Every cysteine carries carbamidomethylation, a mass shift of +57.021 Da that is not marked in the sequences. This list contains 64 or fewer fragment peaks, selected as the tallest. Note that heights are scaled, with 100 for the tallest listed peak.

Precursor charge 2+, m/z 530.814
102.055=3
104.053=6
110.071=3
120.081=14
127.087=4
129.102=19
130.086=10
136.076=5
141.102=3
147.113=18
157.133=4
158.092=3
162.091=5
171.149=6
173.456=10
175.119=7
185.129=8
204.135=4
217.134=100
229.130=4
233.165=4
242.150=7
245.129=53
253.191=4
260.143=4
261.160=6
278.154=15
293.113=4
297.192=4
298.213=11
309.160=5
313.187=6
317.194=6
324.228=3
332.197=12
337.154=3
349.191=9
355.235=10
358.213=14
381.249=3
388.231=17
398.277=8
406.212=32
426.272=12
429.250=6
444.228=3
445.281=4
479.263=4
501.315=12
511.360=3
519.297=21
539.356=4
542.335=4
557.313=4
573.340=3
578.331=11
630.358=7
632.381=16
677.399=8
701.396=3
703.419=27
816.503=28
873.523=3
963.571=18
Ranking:
1) PFLALLGAMK - 99%
Calculated monoisotopic mass: 1059.6151 Da
Explained intensity: 71%
Bond coverage: 9 of 9
Protein match: Phosphoribosylformylglycinamidine synthase (purL, D5RA32)
Species: Fusobacterium nucleatum
Measured neutral mass: 1059.613 Da
Peak identities:
102.055=3 (n/a)
104.053=6 (Imm-M)
110.071=3 (n/a)
120.081=14 (Imm-F)
127.087=4 (n/a)
129.102=19 (y1-H2O)
130.086=10 (y1-NH3)
136.076=5 (n/a)
141.102=3 (n/a)
147.113=18 (y1)
157.133=4 (int(LA-CO))
158.092=3 (n/a)
162.091=5 (n/a)
171.149=6 (n/a)
173.456=10 (n/a)
175.119=7 (n/a)
185.129=8 (int(LA))
204.135=4 (n/a)
217.134=100 (a2)
229.130=4 (n/a)
233.165=4 (int(FL-CO))
242.150=7 (int(LGA))
245.129=53 (b2)
253.191=4 (n/a)
260.143=4 (y2-H2O)
261.160=6 (int(FL))
278.154=15 (y2)
293.113=4 (n/a)
297.192=4 (n/a)
298.213=11 (int(LAL))
309.160=5 (n/a)
313.187=6 (n/a)
317.194=6 (n/a)
324.228=3 (n/a)
332.197=12 (int(FLA))
337.154=3 (n/a)
349.191=9 (y3)
355.235=10 (int(ALLG))
358.213=14 (b3)
381.249=3 (n/a)
388.231=17 (n/a)
398.277=8 (n/a)
406.212=32 (y4)
426.272=12 (n/a)
429.250=6 (b4)
444.228=3 (n/a)
445.281=4 (int(FLAL))
479.263=4 (n/a)
501.315=12 (n/a)
511.360=3 (n/a)
519.297=21 (y5)
539.356=4 (n/a)
542.335=4 (b5)
557.313=4 (n/a)
573.340=3 (n/a)
578.331=11 (n/a)
630.358=7 (n/a)
632.381=16 (y6)
677.399=8 (n/a)
701.396=3 (n/a)
703.419=27 (y7)
816.503=28 (y8)
873.523=3 (n/a)
963.571=18 (y9)

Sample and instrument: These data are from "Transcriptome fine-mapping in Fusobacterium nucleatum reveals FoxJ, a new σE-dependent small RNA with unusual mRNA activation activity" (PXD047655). Species sampled: Fusobacterium nucleatum subsp. nucleatum ATCC 23726. Sample conditions: strain: ATCC 23726; material: cells; genome: NZ_CP028109.1. Digestion was done with trypsin. Peptides were fragmented with HCD and the spectra were recorded on Orbitrap Fusion.